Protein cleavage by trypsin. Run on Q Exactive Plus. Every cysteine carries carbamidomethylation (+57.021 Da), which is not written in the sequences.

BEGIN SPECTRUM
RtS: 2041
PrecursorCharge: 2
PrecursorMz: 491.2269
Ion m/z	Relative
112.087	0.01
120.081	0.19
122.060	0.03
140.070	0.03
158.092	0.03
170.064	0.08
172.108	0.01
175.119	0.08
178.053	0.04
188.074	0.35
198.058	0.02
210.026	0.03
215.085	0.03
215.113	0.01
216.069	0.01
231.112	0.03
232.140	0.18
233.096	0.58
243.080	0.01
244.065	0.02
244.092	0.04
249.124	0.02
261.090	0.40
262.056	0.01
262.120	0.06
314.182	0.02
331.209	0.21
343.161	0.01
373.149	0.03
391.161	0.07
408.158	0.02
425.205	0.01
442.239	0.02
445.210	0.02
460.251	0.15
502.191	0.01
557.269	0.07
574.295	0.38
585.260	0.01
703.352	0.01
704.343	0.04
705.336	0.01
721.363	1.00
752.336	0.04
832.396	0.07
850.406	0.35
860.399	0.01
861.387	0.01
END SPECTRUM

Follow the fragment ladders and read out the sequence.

Precursor neutral mass is 980.439 Da (m/z 491.2269, charge state 2+).

y ladder, read from the C-terminal end, beginning with water plus a proton (19.018):
y1 175.119: +156.101 = R
y2 232.140: +57.021 = G
y3 331.209: +99.069 = V
y4 460.251: +129.042 = E
y5 574.295: +114.044 = N
y6 721.363: +147.068 = F
y7 850.406: +129.043 = E
Taking the last y ion from MH+ leaves 131.04 = M

b series, read from the N-terminus, beginning at a proton (1.007):
b2 261.090: +260.083 = tentatively E + M, order unknown
b3 408.158: +147.068 = F

The match is MEFNEVGR (calculated mass 980.439 Da).

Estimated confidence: confident, 99%
Peaks accounted for: {"y1 +R": 175.119, "y2 +G": 232.140, "y3 +V": 331.209, "y4 +E": 460.251, "y5 +N": 574.295, "y6 +F": 721.363, "y7 +E": 850.406, "b2 +ME": 261.090, "b3 +F": 408.158, "y1-NH3": 158.092, "y2-NH3": 215.113, "y3-NH3": 314.182, "y4-H2O": 442.239, "y5-NH3": 557.269, "y6-H2O": 703.352, "y6-NH3": 704.343, "y7-H2O": 832.396, "b2-H2O": 243.080, "a2": 233.096, "NE internal": 244.092, "FN internal": 262.120, "NEV internal": 343.161, "EFN-H2O internal": 373.149, "EFN internal": 391.161, "immonium R-NH3": 112.087, "immonium F": 120.081}